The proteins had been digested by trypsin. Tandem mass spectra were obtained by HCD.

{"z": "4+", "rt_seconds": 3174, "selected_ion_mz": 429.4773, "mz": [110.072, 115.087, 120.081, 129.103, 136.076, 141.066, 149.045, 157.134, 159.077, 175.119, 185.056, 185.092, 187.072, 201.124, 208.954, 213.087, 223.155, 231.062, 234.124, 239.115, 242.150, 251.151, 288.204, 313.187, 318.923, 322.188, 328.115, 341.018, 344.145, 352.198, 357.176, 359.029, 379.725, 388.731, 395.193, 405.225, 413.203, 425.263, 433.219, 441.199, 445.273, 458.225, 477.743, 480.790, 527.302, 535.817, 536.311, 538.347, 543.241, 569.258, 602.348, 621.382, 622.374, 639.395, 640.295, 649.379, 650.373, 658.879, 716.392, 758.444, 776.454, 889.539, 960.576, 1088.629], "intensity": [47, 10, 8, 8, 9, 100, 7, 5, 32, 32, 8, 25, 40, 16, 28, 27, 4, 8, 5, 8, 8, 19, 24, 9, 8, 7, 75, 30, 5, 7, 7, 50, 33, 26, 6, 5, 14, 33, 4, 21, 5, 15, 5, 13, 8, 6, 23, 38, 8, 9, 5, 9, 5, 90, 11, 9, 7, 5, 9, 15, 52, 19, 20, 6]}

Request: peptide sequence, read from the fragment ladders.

Precursor: m/z 429.4773; charge: 4+; neutral mass: 1713.880 Da.

Reading the y ions from the C-terminus, with water plus a proton (19.018) as the start:
y1 175.119: +156.101 = R
y2 288.204: +113.085 = L/I
y3 425.263: +137.059 = H
y4 538.347: +113.084 = L/I
y5 639.395: +101.048 = T
y6 776.454: +137.059 = H
y7 889.539: +113.085 = L/I
y8 960.576: +71.037 = A
y9 1088.629: +128.053 = Q
The gap from the last y ion to the whole peptide (MH+) is 626.26, which corresponds to residues left unassigned

These singly charged ions give only part of the sequence: <gap 626.26>QALHTLHLR. Any L could be I.

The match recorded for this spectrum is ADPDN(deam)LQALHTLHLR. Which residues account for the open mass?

ADPDN(deam)L weighs 626.255, for the gap of 626.26.
The peptide's calculated mass is 1713.880 Da.

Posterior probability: 90%
Alternatives: ADPDNLQ(deam)ALHTLHLR - 10%
Fragment ions, taking the likeliest candidate: H immonium = 110.072; a2 = 159.077; y1 = 175.119; DP-CO internal = 185.092; b2 = 187.072; DP internal = 213.087; LH-CO internal = 223.155; DN(deam) internal = 231.062; HT internal = 239.115; LQ internal = 242.150; LH internal = 251.151; y2 = 288.204; LQA internal = 313.187; ALH internal = 322.188; DPD internal = 328.115; DN(deam)L internal = 344.145; LHT internal = 352.198; N(deam)LQ internal = 357.176; y6-H2O++ = 379.725; y6++ = 388.731; y3 = 425.263; PDN(deam)L internal = 441.199; y7++ = 445.273; y8++ = 480.790; y9-H2O++ = 535.817; y9-NH3++ = 536.311; y4 = 538.347; PDN(deam)LQ internal = 569.258; y5-H2O = 621.382; y5-NH3 = 622.374; y5 = 639.395; PDN(deam)LQA internal = 640.295; y11++ = 658.879; y12++ = 716.392; y6-H2O = 758.444; y6 = 776.454; y7 = 889.539; y8 = 960.576; y9 = 1088.629